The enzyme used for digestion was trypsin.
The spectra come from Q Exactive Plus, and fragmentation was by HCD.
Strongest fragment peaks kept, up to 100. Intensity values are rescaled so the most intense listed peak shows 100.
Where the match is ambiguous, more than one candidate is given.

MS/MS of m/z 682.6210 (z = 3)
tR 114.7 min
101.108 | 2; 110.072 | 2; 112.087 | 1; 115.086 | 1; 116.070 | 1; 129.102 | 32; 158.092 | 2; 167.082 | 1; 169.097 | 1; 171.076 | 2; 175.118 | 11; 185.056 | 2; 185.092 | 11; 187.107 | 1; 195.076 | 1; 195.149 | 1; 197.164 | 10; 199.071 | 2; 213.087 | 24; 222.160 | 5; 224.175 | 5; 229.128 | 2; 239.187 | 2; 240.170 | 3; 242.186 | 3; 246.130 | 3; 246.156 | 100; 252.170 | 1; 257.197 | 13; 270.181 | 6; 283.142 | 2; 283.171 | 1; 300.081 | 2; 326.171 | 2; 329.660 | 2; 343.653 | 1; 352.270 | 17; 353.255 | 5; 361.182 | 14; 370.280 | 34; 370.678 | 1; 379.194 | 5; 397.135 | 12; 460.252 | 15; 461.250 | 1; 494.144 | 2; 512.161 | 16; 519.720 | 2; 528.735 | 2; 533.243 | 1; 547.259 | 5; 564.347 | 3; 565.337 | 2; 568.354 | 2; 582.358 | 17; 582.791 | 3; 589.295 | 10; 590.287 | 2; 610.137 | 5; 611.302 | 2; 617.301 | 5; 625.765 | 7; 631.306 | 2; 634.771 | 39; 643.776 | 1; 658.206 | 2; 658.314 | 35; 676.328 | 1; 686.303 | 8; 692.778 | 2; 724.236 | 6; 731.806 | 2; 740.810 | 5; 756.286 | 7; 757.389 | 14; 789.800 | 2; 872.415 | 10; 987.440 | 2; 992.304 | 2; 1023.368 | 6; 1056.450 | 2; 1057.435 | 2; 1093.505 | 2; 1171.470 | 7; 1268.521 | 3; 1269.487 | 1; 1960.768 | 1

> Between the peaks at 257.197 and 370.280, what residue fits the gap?
Gap of 113.083 observed, consistent with residue mass 113.084 for leucine or isoleucine (L/I).

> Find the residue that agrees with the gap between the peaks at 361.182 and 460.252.
A residue mass of 99.068, that of valine (V), matches the observed gap of 99.070.

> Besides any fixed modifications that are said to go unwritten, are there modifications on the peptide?
Yes (phosphorylation on S8 and phosphorylation on S12).

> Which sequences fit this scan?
{"KKIPDPDS[Phospho]DDVS[Phospho]EVDAR": 0.99}

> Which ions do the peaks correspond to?
a1: 101.108
imm R-NH3: 112.087
b2²⁺: 129.102
y1-NH3: 158.092
y1: 175.118
internal-PD-CO: 185.092
internal-PD: 213.087
y2-NH3: 229.128
b2-H2O: 239.187
b2-NH3: 240.170
internal-KI: 242.186
y2: 246.156
b2: 257.197
b5-NH3²⁺: 283.171
internal-IPD: 326.171
y6-H3PO4²⁺: 329.660
b3-H2O: 352.270
b3-NH3: 353.255
y3: 361.182
b3: 370.280
y7-H3PO4²⁺: 379.194
y4: 460.252
b10-H3PO4²⁺: 547.259
b5-H2O: 564.347
b5-NH3: 565.337
b5: 582.358
y5: 589.295
internal-PDS[Phospho]DD: 610.137
y6-H3PO4: 658.314
y12-NH3²⁺: 724.236
y6: 756.286
y7-H3PO4: 757.389
y14-H3PO4²⁺: 789.800
y8-H3PO4: 872.415
y9-H3PO4: 987.440
b10-H3PO4: 1093.505

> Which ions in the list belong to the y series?
y1, y2, y3, y4, y5 and y6.

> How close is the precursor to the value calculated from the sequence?
The calculated m/z is 682.6203, so the error is +1.0 ppm.